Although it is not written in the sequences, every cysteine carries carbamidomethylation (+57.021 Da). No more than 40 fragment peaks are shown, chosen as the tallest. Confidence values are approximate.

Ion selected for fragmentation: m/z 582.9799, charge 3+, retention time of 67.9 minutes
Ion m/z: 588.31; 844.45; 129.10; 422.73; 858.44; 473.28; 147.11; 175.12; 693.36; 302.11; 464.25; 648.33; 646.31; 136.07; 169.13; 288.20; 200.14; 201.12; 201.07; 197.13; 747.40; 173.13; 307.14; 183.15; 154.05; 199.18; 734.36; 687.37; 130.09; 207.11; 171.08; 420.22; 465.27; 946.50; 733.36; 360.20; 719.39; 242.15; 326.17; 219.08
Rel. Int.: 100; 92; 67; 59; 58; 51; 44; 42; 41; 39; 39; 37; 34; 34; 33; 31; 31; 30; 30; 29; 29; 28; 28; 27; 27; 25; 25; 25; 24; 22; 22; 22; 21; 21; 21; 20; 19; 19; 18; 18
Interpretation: LLQHNSPVGNVDLQGR (prob. 99%)
Elemental formula: C74H123N25O24
Calculated mass: 1745.9173 Da
Explained intensity: 28%
Bond coverage: 8 of 15
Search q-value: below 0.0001
From protein: Uveal autoantigen with coiled-coil domains and ankyrin repeats (UACA, A0A671TN14)
Species: Sparus aurata
Fragment ions:
175.12  y1
199.18  a2
360.20  y3
473.28  y4
588.31  y5
687.37  y6
693.36  b6
858.44  y8
946.50  b9

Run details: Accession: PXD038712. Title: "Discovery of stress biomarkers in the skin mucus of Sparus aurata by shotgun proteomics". Sample: Sparus aurata. Conditions of this sample: material: skin mucus; treatment: hypoxia. Enzyme: trypsin. MS/MS acquired on Q Exactive.